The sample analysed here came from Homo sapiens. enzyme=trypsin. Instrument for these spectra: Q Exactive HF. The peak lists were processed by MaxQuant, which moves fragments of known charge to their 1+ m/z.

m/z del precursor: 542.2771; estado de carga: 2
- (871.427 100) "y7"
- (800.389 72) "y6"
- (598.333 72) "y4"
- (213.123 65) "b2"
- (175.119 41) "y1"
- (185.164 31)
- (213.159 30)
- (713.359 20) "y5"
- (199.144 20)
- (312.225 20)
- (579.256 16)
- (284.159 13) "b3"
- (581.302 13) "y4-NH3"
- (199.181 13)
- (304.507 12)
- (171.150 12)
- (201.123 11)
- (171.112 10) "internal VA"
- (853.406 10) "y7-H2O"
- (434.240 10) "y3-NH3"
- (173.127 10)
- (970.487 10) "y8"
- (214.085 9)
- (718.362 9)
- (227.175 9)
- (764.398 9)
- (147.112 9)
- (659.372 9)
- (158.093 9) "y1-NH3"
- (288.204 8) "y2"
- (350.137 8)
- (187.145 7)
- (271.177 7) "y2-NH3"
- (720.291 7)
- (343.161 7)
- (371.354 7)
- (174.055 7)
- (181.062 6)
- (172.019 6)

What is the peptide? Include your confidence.
(ac)-AVASDFYLR (0.99)